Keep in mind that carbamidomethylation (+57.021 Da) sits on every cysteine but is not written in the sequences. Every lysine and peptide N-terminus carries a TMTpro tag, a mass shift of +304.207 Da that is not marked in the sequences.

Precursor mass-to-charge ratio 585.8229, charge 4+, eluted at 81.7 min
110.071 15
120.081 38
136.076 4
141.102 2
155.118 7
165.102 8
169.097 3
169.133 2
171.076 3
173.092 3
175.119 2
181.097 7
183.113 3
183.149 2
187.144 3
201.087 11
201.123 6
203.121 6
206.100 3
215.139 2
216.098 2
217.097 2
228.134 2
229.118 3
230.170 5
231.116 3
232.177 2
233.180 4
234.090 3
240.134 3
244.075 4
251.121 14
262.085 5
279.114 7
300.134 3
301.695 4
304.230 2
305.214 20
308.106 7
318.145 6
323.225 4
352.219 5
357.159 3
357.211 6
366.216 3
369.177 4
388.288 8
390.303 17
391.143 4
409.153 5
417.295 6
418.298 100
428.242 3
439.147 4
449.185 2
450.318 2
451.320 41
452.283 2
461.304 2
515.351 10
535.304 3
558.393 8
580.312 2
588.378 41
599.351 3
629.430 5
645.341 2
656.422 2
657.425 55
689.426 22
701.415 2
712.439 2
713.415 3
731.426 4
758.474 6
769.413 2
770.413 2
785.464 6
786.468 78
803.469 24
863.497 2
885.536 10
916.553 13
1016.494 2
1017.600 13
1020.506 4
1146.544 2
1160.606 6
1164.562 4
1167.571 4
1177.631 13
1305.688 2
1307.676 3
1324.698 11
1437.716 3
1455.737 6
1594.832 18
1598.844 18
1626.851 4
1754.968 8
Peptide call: LPAAEVMFCTLNTHK
ID confidence: 0.99
Elemental formula: C92[13C]14H172N22[15N]4O28S2 | Precursor error: -0.1 ppm | Matched intensity: 76% | Species: Rattus norvegicus | Observed mass: 2339.262 Da | Order not fixed by the main ion series: none
Annotated peaks:
418.298,b1
786.468,b5
657.425,b4
451.320,y1
588.378,y2
120.081,imm F
803.469,y4
689.426,y3
305.214,intact tag
390.303,a1
110.071,imm H
251.121,int MF-CO
1017.600,y6
1177.631,y7
916.553,y5
201.087,int AE
1324.698,y8
515.351,b2
885.536,b6
558.393,a3
308.106,int FC
279.114,int MF
1455.737,y9
203.121,int VM-CO
1160.606,y7-NH3
785.464,y4-H2O
201.123,int EV-CO
758.474,a5
409.153,int FCT
262.085,int CT
629.430,a4
244.075,int CT-H2O
391.143,int FCT-H2O
369.177,int PAAE
439.147,int MFC
234.090,int CT-CO
187.144,int TL-CO
1307.676,y8-NH3
229.118,int EV
169.097,int PA
173.092,int AE-CO
1437.716,y9-H2O
231.116,int VM
240.134,int PAA
215.139,int TL
141.102,int PA-CO
580.312,y7-H2O^2
216.098,int NT
228.134,int LN

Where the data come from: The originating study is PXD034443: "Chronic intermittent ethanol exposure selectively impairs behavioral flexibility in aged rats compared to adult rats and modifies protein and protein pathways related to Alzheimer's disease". The biological material was derived from Rattus norvegicus. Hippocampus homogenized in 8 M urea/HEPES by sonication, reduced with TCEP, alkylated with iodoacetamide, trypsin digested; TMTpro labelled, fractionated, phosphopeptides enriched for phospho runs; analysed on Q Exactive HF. Experimental condition: material: hippocampus; time: aged (70 weeks old at start); tmt mix: ethanol gavage and water gavage rats; fraction: 19. enzyme=trypsin. Instrument used: Q Exactive HF.